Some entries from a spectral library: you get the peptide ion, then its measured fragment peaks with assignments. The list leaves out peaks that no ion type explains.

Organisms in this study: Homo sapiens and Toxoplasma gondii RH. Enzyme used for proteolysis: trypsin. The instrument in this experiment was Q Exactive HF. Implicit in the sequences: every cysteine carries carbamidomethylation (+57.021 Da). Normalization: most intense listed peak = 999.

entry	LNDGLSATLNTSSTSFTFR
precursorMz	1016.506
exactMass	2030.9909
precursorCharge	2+
230.078 ... 14 = int ND
287.099 ... 23 = int NDG
372.189 ... 17 = a4
383.157 ... 26 = b4-NH3
400.183 ... 38 = b4
423.235 ... 27 = y3
570.306 ... 28 = y4
657.338 ... 44 = y5
671.333 ... 19 = b7
754.373 ... 18 = b8-H2O
758.385 ... 50 = y6
845.415 ... 119 = y7
932.446 ... 206 = y8
1033.495 ... 268 = y9
1130.508 ... 112 = y10-NH3
1147.540 ... 691 = y10
1242.609 ... 75 = y11-H2O
1260.625 ... 527 = y11
1343.650 ... 108 = y12-H2O
1361.675 ... 816 = y12
1432.709 ... 481 = y13
1519.742 ... 999 = y14
1689.845 ... 82 = y16
Match confidence: 99%

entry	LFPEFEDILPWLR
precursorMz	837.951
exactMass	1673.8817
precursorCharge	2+
120.081 ... 33 = immonium F
175.120 ... 18 = y1
199.108 ... 48 = int PE-CO
227.103 ... 65 = int PE
229.119 ... 25 = int DI
233.166 ... 27 = a2
261.161 ... 11 = b2
288.201 ... 10 = y2
374.171 ... 37 = int FPE
392.148 ... 22 = int FED
503.214 ... 33 = int PEFE
554.310 ... 77 = y4-NH3
571.335 ... 310 = y4
684.421 ... 197 = y5
797.504 ... 284 = y6
912.532 ... 376 = y7
1023.575 ... 62 = y8-H2O
1041.580 ... 414 = y8
1188.641 ... 999 = y9
1317.679 ... 412 = y10
1414.741 ... 803 = y11
Match confidence: 99%

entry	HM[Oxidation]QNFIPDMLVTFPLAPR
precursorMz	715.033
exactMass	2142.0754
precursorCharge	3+
120.081 ... 59 = immonium F
213.087 ... 70 = int PD
255.146 ... 24 = y2-NH3
344.128 ... 96 = int PDM
457.211 ... 43 = int IPDM
527.206 ... 97 = b4
536.319 ... 48 = y5-NH3
553.347 ... 530 = y5
610.275 ... 43 = b5-CH4SO
646.276 ... 57 = a5
674.270 ... 316 = b5
683.398 ... 24 = y6-NH3
700.417 ... 290 = y6
723.359 ... 187 = b6-CH4SO
759.362 ... 115 = a6
770.342 ... 58 = b6-NH3
787.356 ... 798 = b6
801.464 ... 999 = y7
900.533 ... 669 = y8
935.442 ... 69 = b8-CH4SO
999.437 ... 529 = b8
1013.625 ... 212 = y9
1130.483 ... 457 = b9
1144.655 ... 105 = y10
1356.728 ... 362 = y12
Match confidence: 99%

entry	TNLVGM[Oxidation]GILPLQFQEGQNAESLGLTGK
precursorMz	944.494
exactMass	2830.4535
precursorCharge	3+
216.098 ... 73 = b2
305.183 ... 121 = y3
329.183 ... 130 = b3
339.203 ... 147 = int PLQ
475.289 ... 236 = y5
486.273 ... 75 = int PLQF
588.377 ... 110 = y6
675.410 ... 298 = y7
689.333 ... 85 = b7
738.415 ... 59 = b8-CH4SO
743.371 ... 117 = int PLQFQE
774.421 ... 84 = a8
785.395 ... 214 = b8-NH3
802.417 ... 316 = b8
804.450 ... 268 = y8
851.507 ... 71 = b9-CH4SO
875.486 ... 357 = y9
897.483 ... 244 = b9-H2O
898.473 ... 108 = b9-NH3
915.499 ... 299 = b9
972.507 ... 96 = y10-NH3
989.527 ... 536 = y10
1100.559 ... 66 = y11-NH3
1125.637 ... 101 = b11
1157.577 ... 100 = y12-NH3
1174.608 ... 999 = y12
1285.635 ... 179 = y13-H2O
1303.653 ... 696 = y13
1414.694 ... 196 = y14-NH3
1431.711 ... 123 = y14
1578.774 ... 362 = y15
Match confidence: 99%

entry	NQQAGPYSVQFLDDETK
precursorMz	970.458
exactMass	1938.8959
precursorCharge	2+
226.083 ... 46 = b2-NH3
243.110 ... 85 = b2
354.142 ... 75 = b3-NH3
371.168 ... 157 = b3
447.224 ... 60 = int PYSV
489.236 ... 224 = y8-H2O 2+
492.231 ... 49 = y4
607.258 ... 163 = y5
720.340 ... 187 = y6
867.413 ... 465 = y7
904.436 ... 57 = y16-H2O 2+
978.451 ... 381 = y8-NH3
995.470 ... 304 = y8
1076.527 ... 63 = y9-H2O
1094.540 ... 327 = y9
1181.571 ... 457 = y10
1441.689 ... 663 = y12
1498.708 ... 999 = y13
1569.744 ... 627 = y14
Match confidence: 99%